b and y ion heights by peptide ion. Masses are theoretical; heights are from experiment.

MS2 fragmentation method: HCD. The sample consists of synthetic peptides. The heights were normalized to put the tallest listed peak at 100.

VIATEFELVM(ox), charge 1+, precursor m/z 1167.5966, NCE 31
166.05:59 [y1]
213.16:41 [b2]
265.12:64 [y2]
284.20:37 [b3]
378.21:22 [y3]
385.24:23 [b4]
514.29:34 [b5]
654.32:11 [y5]
661.36:28 [b6]
790.40:100 [b7]
903.48:33 [b8]

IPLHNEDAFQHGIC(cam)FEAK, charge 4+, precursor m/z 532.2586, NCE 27
147.11:3 [y1]
211.14:3 [b2]
218.15:9 [y2]
481.23:5 [y8++]
494.26:1 [y4]
545.26:2 [y9++]
601.60:20 [y15+++]
618.80:4 [y10++]
639.30:14 [y16+++]
654.31:10 [y11++]
671.65:100 [y17+++]
680.33:3 [b12++]
711.83:6 [y12++]
776.35:2 [y13++]
816.88:2 [b14++]
824.40:8 [y7]
833.37:9 [y14++]
890.42:1 [b15++]
901.90:8 [y15++]
961.46:4 [y8]

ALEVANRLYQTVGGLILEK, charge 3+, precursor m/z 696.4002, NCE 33
147.11:17 [y1]
185.13:85 [b2]
276.16:21 [y2]
314.17:48 [b3]
377.71:8 [b7++]
389.24:37 [y3]
413.24:8 [b4]
434.26:1 [b8++]
484.28:2 [b5]
502.32:16 [y4]
579.82:4 [b10++]
598.32:2 [b6]
615.41:2 [y5]
630.34:7 [b11++]
672.43:14 [y6]
708.39:2 [b13++]
729.45:100 [y7]
745.44:3 [y13++]
754.42:11 [b7]
802.46:18 [y14++]
828.52:24 [y8]
837.98:55 [y15++]
867.50:25 [b8]
887.51:52 [y16++]
929.57:27 [y9]
952.04:69 [y17++]
1030.57:25 [b9]
1158.63:7 [b10]
1220.69:2 [y11]
1259.67:5 [b11]

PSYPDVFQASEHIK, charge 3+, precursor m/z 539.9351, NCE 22
147.11:10 [y1]
185.09:8 [b2]
260.20:8 [y2]
307.17:3 [y5++]
342.69:11 [y6++]
348.16:8 [b3]
397.26:2 [y3]
406.72:15 [y7++]
480.25:34 [y8++]
526.30:8 [y4]
529.79:10 [y9++]
560.24:25 [b5]
613.33:47 [y5]
635.82:53 [y11++]
659.30:100 [b6]
679.80:13 [b12++]
684.37:80 [y6]
717.36:49 [y12++]
736.35:10 [b13++]
760.87:32 [y13++]
806.37:27 [b7]
812.43:42 [y7]
934.43:9 [b8]
959.49:8 [y8]

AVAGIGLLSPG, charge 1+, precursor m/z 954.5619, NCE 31
171.11:15 [b2]
173.09:42 [y2]
242.15:22 [b3]
260.12:30 [y3]
299.17:88 [b4]
412.26:83 [b5]
469.28:82 [b6]
582.36:100 [b7]
695.45:27 [b8]
782.48:17 [b9]

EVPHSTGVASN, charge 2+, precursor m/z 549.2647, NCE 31
133.06:100 [y1]
220.09:74 [y2]
229.12:8 [b2]
291.13:12 [y3]
326.17:2 [b3]
390.20:8 [y4]
404.20:3 [b8++]
463.23:6 [b4]
550.26:5 [b5]
651.31:14 [b6]
708.33:17 [b7]
807.40:36 [b8]
869.41:22 [y9]
878.44:34 [b9]
965.47:15 [b10]

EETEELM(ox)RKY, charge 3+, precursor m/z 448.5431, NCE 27
182.08:4 [y1]
259.09:4 [b2]
307.16:3 [y4++]
360.14:4 [b3]
363.70:13 [y5++]
428.22:31 [y6++]
466.28:2 [y3]
492.74:43 [y7++]
543.27:100 [y8++]
607.79:8 [y9++]
613.31:5 [y4]
726.40:4 [y5]
855.44:5 [y6]

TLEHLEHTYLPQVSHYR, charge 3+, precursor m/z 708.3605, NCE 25
175.12:4 [y1]
215.14:8 [b2]
443.73:98 [y7++]
475.24:4 [y3]
481.24:20 [b4]
500.27:12 [y8++]
562.27:16 [y4]
562.77:51 [b9++]
619.31:57 [b10++]
632.33:4 [y10++]
661.34:12 [y5]
667.84:4 [b11++]
700.86:4 [y11++]
723.37:4 [b6]
731.87:8 [b12++]
765.38:6 [y12++]
781.40:4 [b13++]
789.40:8 [y6]
821.92:8 [y13++]
860.43:4 [b7]
886.45:100 [y7]
890.45:10 [y14++]
954.97:12 [y15++]
961.47:4 [b8]
999.54:8 [y8]
1124.54:10 [b9]
1162.60:4 [y9]
1237.62:27 [b10]

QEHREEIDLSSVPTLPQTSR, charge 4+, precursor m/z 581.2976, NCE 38
175.12:14 [y1]
258.11:1 [b2]
262.15:2 [y2]
294.66:21 [y5++]
363.20:13 [y3]
405.18:2 [b6++]
450.25:3 [y8++]
461.72:3 [b7++]
491.26:15 [y4]
519.24:28 [b8++]
575.78:11 [b9++]
588.31:100 [y5]
619.29:4 [b10++]
701.39:11 [y6]
802.44:10 [y7]
809.35:3 [b6]
899.49:15 [y8]
922.44:4 [b7]
1037.46:12 [b8]

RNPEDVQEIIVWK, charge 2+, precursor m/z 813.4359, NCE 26
333.19:80 [y2]
432.26:40 [y3]
484.73:40 [b8++]
541.27:60 [b9++]
597.81:60 [b10++]
612.27:40 [b5]
968.44:40 [b8]
1081.53:40 [b9]
1194.61:60 [b10]
1293.68:100 [b11]

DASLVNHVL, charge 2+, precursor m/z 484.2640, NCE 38
132.10:8 [y1]
187.07:100 [b2]
231.17:6 [y2]
274.10:39 [b3]
368.23:42 [y3]
369.18:11 [b7++]
387.19:2 [b4]
482.27:23 [y4]
581.34:20 [y5]
694.42:5 [y6]
781.46:5 [y7]

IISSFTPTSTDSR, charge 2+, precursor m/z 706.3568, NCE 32
175.12:3 [y1]
227.18:37 [b2]
262.15:38 [y2]
314.21:9 [b3]
377.18:2 [y3]
382.18:6 [y7++]
401.24:1 [b4]
432.71:2 [y8++]
478.23:2 [y4]
565.26:4 [y5]
649.36:1 [b6]
666.31:4 [y6]
763.36:97 [y7]
864.41:44 [y8]
1011.47:20 [y9]
1098.51:20 [y10]
1185.54:100 [y11]
1298.62:4 [y12]

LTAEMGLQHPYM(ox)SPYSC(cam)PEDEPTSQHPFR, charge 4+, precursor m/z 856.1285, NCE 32
175.12:15 [y1]
215.14:42 [b2]
278.65:3 [y4++]
286.18:3 [b3]
322.19:4 [y2]
386.20:3 [y6++]
415.22:13 [b4]
419.24:75 [y3]
436.72:3 [y7++]
480.56:3 [y12+++]
485.25:43 [y8++]
533.90:3 [y13+++]
546.26:3 [b5]
549.77:7 [y9++]
556.30:31 [y4]
603.28:1 [b6]
607.28:7 [y10++]
649.62:4 [y16+++]
671.80:3 [y11++]
684.36:9 [y5]
694.82:3 [b12++]
720.33:75 [y12++]
738.34:4 [b13++]
771.39:15 [y6]
800.35:15 [y13++]
843.86:10 [y14++]
868.39:4 [b15++]
872.44:13 [y7]
959.42:3 [y24+++]
969.49:100 [y8]
973.92:18 [y16++]
981.48:4 [b9]
1003.10:3 [y25+++]
1017.44:6 [y17++]
1040.45:3 [b18++]
1046.11:3 [y26+++]
1069.79:4 [y27+++]
1098.53:25 [y9]
1103.47:1 [y28+++]
1172.49:3 [y19++]
1213.56:25 [y10]
1221.01:4 [y20++]
1289.54:1 [y21++]
1342.60:10 [y11]
1353.57:3 [y22++]
1388.63:3 [b12]
1439.66:46 [y12]
1475.67:4 [b13]
1568.67:1 [y26++]
1599.69:4 [y13]
1686.72:4 [y14]

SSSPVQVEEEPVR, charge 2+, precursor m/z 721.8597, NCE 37
175.07:5 [b2]
175.12:31 [y1]
262.10:2 [b3]
274.19:2 [y2]
359.16:5 [b4]
371.24:61 [y3]
458.22:4 [b5]
500.28:34 [y4]
542.79:1 [y9++]
591.31:6 [y10++]
629.33:38 [y5]
758.37:87 [y6]
857.44:100 [y7]
985.49:99 [y8]
1084.56:36 [y9]
1181.62:35 [y10]
1268.65:6 [y11]